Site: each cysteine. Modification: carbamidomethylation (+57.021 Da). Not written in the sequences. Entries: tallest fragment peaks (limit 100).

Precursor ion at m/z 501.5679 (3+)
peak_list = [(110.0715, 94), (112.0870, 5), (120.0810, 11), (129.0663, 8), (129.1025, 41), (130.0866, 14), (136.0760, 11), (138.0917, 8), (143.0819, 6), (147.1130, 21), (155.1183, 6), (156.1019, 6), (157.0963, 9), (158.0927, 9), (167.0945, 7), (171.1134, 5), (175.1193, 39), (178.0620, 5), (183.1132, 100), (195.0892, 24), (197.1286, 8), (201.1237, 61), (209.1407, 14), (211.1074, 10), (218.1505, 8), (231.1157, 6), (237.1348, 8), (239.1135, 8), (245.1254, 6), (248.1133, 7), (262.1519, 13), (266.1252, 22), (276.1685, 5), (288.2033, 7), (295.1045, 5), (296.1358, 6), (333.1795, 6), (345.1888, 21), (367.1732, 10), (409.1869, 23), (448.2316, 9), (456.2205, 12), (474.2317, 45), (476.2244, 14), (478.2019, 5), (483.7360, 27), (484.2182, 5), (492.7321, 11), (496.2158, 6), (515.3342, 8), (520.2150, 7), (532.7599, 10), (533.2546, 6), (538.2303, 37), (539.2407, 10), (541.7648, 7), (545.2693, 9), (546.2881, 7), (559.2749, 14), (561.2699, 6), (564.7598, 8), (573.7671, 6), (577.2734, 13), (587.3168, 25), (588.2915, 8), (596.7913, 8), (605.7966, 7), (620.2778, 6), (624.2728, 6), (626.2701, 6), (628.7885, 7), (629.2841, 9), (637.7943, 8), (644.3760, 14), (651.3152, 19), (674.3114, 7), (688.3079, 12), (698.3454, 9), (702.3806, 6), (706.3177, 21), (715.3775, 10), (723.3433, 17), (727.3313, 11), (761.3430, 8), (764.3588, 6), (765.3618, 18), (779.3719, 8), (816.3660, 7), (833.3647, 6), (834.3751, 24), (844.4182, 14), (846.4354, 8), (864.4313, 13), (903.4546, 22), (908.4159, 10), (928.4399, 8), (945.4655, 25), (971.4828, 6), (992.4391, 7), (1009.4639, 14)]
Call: EVAGHTEQLQ(deam)M(ox)SR
P(correct): 99%
PTMs: deamidation on Q10 and oxidation on M11
Elemental formula: C60H99N19O24S
Monoisotopic mass: 1501.6831 Da
Backbone bonds with an ion: 10 of 12
Protein's organism: Homo sapiens
Precursor neutral mass: 1501.682 Da
Explained peaks: {"H immonium": 110.0715, "a2": 201.1237, "b9-H2O 2+": 474.2317, "y1": 175.1193, "y4": 538.2303, "y5-CH4SO": 587.3168, "y8-CH4SO": 945.4655, "b8-H2O": 834.3751, "y3": 409.1869, "int(AGH)": 266.1252, "y3-CH4SO": 345.1888, "b7-H2O": 706.3177, "y5": 651.3152, "y7-CH4SO": 844.4182, "y8": 1009.4639, "b5-H2O": 476.2244, "y2": 262.1519, "b6-H2O": 577.2734, "y6-CH4SO": 715.3775, "y7": 908.4159, "b2-H2O": 211.1074, "int(AGHT)": 367.1732, "y1-NH3": 158.0927, "y11-NH3 2+": 629.2841, "y11 2+": 637.7943, "y6": 779.3719, "y9-H2O 2+": 564.7598, "y9-CH4SO 2+": 541.7648, "y8-NH3": 992.4391, "y4-H2O": 520.2150, "y11-H2O 2+": 628.7885, "y11-CH4SO 2+": 605.7966, "int(HTEQ)": 496.2158, "y2-NH3": 245.1254, "y9 2+": 573.7671, "int(GHT)": 296.1358, "R-NH3 immonium": 112.0870}

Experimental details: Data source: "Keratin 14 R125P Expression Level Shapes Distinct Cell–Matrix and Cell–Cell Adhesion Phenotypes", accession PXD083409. The biological material was derived from Homo sapiens. Conditions of this sample: material: integrin adhesion complexes from keratinocytes; time: 72 h culture; extract: DTBP-crosslinked integrin adhesion complex isolation, in-gel trypsin digestion. Digestion protease: trypsin. Mass spectrometer: Q Exactive HF.